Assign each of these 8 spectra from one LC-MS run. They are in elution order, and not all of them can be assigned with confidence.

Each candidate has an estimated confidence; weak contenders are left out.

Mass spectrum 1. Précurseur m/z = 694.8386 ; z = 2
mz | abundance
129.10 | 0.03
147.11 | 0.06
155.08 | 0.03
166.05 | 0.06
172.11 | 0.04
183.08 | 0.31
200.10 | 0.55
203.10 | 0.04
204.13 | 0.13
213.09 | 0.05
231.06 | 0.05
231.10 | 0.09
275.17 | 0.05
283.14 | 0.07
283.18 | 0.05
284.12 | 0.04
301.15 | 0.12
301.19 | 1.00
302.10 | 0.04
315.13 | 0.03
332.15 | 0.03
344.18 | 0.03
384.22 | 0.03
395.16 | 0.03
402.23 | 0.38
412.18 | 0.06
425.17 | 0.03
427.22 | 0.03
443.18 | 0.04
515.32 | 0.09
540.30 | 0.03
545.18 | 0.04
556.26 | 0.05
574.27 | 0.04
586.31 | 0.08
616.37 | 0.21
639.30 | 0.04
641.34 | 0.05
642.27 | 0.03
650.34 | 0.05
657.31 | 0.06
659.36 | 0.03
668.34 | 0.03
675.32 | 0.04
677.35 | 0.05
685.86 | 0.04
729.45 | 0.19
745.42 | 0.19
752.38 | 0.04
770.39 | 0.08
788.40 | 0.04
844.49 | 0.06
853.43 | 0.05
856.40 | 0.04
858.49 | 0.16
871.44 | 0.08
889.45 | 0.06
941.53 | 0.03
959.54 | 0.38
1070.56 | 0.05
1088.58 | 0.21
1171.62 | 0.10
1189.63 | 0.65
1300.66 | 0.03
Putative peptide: DDAQDVGSVNIAGK
ID confidence: 85%
Explained intensity: 9%
Peak identities: y1-H2O (129.10); y1 (147.11); y2 (204.13); b2 (231.06); y3 (275.17); b3 (302.10); b5 (545.18); y8 (745.42); y9 (844.49)

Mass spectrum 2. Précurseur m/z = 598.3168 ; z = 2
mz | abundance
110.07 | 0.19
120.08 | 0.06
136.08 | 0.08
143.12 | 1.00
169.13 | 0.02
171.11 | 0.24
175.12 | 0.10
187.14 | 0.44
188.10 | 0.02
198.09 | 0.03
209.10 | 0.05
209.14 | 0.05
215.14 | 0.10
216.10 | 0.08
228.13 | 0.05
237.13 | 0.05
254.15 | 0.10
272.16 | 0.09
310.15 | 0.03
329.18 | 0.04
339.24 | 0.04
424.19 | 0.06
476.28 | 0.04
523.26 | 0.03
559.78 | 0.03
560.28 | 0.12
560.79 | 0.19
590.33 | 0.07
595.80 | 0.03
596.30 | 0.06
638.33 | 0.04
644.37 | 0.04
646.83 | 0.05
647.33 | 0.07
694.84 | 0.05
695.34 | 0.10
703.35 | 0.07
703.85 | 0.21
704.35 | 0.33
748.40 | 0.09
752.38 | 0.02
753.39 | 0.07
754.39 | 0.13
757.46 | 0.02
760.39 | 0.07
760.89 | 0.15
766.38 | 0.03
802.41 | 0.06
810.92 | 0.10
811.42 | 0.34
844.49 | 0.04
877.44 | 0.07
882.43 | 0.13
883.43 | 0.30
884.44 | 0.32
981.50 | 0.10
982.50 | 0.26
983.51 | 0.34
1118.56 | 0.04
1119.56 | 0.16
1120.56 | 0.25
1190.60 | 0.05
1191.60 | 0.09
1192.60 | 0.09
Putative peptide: MGYSLAQIQGK
ID confidence: 45%
Peak identities: immonium Y (136.08); y6 (644.37); y7 (757.46); y8 (844.49)

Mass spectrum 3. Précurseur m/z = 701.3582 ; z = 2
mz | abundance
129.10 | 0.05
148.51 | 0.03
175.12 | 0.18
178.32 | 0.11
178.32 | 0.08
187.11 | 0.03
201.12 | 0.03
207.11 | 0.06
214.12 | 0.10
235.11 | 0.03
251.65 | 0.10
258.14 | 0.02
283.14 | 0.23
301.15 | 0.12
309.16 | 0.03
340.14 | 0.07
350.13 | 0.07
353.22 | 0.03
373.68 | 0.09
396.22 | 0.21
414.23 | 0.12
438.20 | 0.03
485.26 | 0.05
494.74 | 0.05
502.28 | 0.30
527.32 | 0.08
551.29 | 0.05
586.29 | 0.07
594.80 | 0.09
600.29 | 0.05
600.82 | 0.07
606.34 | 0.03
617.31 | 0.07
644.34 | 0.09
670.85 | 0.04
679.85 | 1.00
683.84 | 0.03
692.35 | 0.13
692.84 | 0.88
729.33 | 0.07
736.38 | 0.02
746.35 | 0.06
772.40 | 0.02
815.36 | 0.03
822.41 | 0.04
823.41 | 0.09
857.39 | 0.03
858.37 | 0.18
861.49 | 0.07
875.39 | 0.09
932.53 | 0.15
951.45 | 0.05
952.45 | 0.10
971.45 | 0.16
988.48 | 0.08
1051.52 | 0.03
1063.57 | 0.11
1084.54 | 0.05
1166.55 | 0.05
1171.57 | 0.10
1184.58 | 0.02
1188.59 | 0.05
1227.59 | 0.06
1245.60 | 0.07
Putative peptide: (carb)-AVSLIEEDNGRR
ID confidence: 90%
Explained intensity: 59%
Peak identities: y1 (175.12); VS internal (187.11); SL internal (201.12); b2 (214.12); b3-H2O (283.14); b3 (301.15); y6++ (373.68); b4-H2O (396.22); b4 (414.23); y7++ (438.20); y4-NH3 (485.26); y8++ (494.74); y4 (502.28); b5 (527.32); y9++ (551.29); y10-NH3++ (586.29); y10++ (594.80); y5-NH3 (600.29); y5 (617.31); y11++ (644.34); precursor-H2O++ (692.35); precursor-NH3++ (692.84); y6-NH3 (729.33); y6 (746.35); y7-H2O (857.39); y7-NH3 (858.37); y7 (875.39); y8-NH3 (971.45); y8 (988.48); y9-NH3 (1084.54); y10-NH3 (1171.57); y10 (1188.59); b11 (1227.59)

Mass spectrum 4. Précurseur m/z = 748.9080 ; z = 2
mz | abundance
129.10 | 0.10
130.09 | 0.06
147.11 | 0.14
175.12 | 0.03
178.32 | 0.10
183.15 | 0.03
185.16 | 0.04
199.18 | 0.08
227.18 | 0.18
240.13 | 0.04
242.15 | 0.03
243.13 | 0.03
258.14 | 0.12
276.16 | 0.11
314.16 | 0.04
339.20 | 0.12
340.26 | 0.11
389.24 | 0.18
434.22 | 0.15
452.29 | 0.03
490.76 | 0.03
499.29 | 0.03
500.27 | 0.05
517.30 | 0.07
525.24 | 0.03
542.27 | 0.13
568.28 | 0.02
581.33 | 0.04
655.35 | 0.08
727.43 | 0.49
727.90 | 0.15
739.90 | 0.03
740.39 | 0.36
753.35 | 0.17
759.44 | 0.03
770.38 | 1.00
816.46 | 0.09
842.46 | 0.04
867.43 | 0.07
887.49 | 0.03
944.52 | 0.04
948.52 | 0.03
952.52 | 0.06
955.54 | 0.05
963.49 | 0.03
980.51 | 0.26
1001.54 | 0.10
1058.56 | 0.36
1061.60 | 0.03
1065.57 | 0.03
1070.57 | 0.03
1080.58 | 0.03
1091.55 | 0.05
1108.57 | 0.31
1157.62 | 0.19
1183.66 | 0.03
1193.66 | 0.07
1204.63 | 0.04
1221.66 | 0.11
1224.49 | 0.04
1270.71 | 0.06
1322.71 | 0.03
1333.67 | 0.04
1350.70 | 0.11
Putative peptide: (carb)-NRLDIDPLQLEK
ID confidence: 40%
Also possible: (carb)-NRIDIDPLQLEK 40%
The I/L forms fit the peaks equally well.
Peak identities for the leading candidate: y1-H2O (129.10); y1-NH3 (130.09); y1 (147.11); LQ internal (242.15); LE internal (243.13); y2-H2O (258.14); y2 (276.16); b2 (314.16); PLQ internal (339.20); y3 (389.24); b7++ (434.22); PLQL internal (452.29); b8++ (490.76); y4-H2O (499.29); y4-NH3 (500.27); y4 (517.30); b4-NH3 (525.24); b4 (542.27); PLQLE internal (581.33); b5 (655.35); y6 (727.43); precursor-H2O++ (739.90); precursor-NH3++ (740.39); b6-NH3 (753.35); b6 (770.38); y7 (842.46); b7 (867.43); a8 (952.52); y8 (955.54); b8-NH3 (963.49); b8 (980.51); y9 (1070.57); a9 (1080.58); b9-NH3 (1091.55); b9 (1108.57); y10 (1183.66); a10 (1193.66); b10-NH3 (1204.63); b10 (1221.66); a11 (1322.71); b11-NH3 (1333.67); b11 (1350.70)

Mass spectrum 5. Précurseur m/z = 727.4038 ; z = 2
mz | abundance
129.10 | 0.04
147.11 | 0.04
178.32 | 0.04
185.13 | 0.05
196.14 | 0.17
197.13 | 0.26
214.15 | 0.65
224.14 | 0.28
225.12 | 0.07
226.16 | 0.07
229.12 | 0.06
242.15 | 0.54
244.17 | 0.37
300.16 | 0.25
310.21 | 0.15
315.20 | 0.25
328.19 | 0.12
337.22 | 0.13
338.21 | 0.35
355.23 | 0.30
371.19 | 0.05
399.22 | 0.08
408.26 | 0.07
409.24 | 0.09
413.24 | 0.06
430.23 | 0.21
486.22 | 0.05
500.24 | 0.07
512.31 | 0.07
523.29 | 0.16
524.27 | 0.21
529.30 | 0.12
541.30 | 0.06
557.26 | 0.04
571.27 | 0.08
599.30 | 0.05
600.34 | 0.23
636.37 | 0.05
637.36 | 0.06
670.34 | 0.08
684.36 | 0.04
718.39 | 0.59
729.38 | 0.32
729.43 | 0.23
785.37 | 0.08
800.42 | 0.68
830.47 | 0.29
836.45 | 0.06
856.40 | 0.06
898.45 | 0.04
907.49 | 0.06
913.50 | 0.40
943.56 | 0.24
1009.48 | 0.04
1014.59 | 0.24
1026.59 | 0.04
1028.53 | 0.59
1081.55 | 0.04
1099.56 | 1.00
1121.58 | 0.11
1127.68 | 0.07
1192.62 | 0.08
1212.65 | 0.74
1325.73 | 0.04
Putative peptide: QLIADLAEAVDAPK
ID confidence: 90%
Explained intensity: 78%
Peak identities: y1-H2O (129.10); y1 (147.11); IA internal (185.13); a2 (214.15); b2-H2O (224.14); b2-NH3 (225.12); y2-H2O (226.16); DL internal (229.12); b2 (242.15); y2 (244.17); IAD internal (300.16); y3 (315.20); b3-H2O (337.22); b3-NH3 (338.21); b3 (355.23); ADLA internal (371.19); b4-H2O (408.26); b4-NH3 (409.24); LIAD internal (413.24); y4 (430.23); b5-H2O (523.29); b5-NH3 (524.27); y5 (529.30); b5 (541.30); y6 (600.34); b6-H2O (636.37); b6-NH3 (637.36); precursor-H2O++ (718.39); y7 (729.38); y8 (800.42); b8-H2O (836.45); b9-H2O (907.49); y9 (913.50); y10 (1028.53); y11-H2O (1081.55); y11 (1099.56); b11-H2O (1121.58); b12-H2O (1192.62); y12 (1212.65); y13 (1325.73)

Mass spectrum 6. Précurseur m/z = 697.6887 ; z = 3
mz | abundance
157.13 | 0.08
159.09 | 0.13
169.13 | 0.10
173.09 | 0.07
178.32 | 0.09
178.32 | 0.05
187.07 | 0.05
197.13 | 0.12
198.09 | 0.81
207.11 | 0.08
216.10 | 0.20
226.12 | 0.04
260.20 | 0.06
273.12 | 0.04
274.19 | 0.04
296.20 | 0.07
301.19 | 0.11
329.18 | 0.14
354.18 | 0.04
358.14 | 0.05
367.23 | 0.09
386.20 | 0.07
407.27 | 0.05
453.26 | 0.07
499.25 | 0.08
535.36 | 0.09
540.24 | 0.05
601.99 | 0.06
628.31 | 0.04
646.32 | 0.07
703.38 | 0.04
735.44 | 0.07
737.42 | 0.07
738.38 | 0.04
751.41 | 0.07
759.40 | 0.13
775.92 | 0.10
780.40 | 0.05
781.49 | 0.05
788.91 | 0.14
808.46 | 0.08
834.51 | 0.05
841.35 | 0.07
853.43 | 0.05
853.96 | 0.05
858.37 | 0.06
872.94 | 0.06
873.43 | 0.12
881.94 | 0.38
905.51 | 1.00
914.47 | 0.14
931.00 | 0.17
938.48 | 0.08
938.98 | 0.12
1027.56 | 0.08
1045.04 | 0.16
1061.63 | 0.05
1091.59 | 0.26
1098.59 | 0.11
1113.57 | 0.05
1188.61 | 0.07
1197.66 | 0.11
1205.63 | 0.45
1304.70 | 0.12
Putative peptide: (carb)-TALGEGNTVNWPASDKFIK
ID confidence: 90%
Explained intensity: 66%
Peak identities: immonium W (159.09); GE internal (187.07); b2-H2O (198.09); b2 (216.10); y2 (260.20); GNT internal (273.12); a3 (301.19); b3 (329.18); GEGN internal (358.14); b4 (386.20); y3 (407.27); y8++ (453.26); PASDK internal (499.25); y4 (535.36); PASDKF internal (646.32); y12++ (703.38); y6 (737.42); y14-NH3++ (780.40); y14++ (788.91); y7 (808.46); y15++ (853.43); y16-H2O++ (872.94); y16-NH3++ (873.43); y16++ (881.94); y8 (905.51); y17++ (938.48); y17++ iso1 (938.98); y9 (1091.59); y10-NH3 (1188.61); y10 (1205.63); y11 (1304.70)

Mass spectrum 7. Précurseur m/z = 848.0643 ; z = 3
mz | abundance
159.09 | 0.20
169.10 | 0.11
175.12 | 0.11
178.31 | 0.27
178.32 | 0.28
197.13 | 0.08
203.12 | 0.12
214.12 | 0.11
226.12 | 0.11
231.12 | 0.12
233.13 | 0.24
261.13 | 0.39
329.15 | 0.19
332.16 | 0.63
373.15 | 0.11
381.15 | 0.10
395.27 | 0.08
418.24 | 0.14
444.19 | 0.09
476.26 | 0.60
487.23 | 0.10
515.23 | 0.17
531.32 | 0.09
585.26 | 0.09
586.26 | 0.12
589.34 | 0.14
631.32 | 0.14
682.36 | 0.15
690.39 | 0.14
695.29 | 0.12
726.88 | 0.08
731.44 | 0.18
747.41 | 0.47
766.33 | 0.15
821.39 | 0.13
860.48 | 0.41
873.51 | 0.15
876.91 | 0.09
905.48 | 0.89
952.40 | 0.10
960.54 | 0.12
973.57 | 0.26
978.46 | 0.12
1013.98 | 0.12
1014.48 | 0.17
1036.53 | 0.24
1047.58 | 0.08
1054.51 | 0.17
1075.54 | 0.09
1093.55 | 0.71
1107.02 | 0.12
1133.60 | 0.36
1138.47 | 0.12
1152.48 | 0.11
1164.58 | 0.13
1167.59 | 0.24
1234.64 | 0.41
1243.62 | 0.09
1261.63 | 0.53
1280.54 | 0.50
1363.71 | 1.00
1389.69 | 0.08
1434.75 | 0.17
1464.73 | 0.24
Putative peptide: AAADWAWQHDQPAGMGTGTLPFGR with an M+1 precursor
ID confidence: 99%
Explained intensity: 50%
Peak identities: immonium W (159.09); PA internal (169.10); y1 (175.12); b3 (214.12); QP internal (226.12); b4 (329.15); ADW internal (373.15); QHD internal (381.15); AADW internal (444.19); y4 (476.26); a5 (487.23); b5 (515.23); b6 (586.26); y5 (589.34); y13++ (631.32); y6 (690.39); y7 (747.41); y16++ (821.39); y17-NH3++ (876.91); y9 (905.48); y18++ (978.46); y19++ (1013.98); y19++ iso1 (1014.48); y10 (1036.53); y11-H2O (1075.54); y11 (1093.55); y20++ (1107.02); b10 (1152.48); y12 (1164.58); y13-H2O (1243.62); y13 (1261.63); b11 (1280.54); y14 (1389.69)

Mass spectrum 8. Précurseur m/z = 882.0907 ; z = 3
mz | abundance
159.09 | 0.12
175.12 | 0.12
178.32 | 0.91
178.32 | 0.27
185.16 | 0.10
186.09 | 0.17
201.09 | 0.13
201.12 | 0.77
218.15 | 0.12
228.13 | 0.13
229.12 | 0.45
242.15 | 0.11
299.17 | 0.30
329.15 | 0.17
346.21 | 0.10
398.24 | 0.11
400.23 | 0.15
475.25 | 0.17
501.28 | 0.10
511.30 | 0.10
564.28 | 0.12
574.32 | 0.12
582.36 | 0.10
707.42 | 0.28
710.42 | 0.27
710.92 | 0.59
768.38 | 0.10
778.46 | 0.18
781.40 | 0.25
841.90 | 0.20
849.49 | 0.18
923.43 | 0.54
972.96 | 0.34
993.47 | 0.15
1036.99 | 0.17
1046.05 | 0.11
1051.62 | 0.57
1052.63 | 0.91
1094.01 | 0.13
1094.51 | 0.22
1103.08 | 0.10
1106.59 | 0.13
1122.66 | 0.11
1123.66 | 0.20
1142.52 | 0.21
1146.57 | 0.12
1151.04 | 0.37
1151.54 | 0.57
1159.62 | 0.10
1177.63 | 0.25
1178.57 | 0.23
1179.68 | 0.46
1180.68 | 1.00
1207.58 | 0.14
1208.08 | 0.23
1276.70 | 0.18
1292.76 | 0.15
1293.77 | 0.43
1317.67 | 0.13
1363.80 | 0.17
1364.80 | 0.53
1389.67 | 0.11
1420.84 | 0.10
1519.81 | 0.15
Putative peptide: DIIN(deam)NQVYSYDRWNTWVEQAK with an M+1 precursor
ID confidence: 40%
Also possible: DIINNQVYSYDRWNTWVEQAK with an M+2 precursor 30%; DIINN(deam)QVYSYDRWNTWVEQAK with an M+1 precursor 20%
Deamidation and a 13C precursor both add about 1 Da.
Peak identities for the leading candidate: immonium W (159.09); a2 (201.12); y2 (218.15); b2 (229.12); EQA internal (329.15); y3 (346.21); y4 (475.25); y5 (574.32); y13++ (841.90); y14++ (923.43); y15++ (972.96); y16++ (1036.99); y17++ (1094.01); y17++ iso1 (1094.51); y18-H2O++ (1142.52); y18++ (1151.54); y19++ (1208.08); y10 (1317.67)

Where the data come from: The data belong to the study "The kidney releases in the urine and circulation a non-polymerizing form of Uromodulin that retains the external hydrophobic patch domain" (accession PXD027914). Recorded for this sample: organism: Homo sapiens; method: Orbitrap Fusion Lumos, trypsin digest, EThcD. Digestion: trypsin. The fragments were produced by HCD.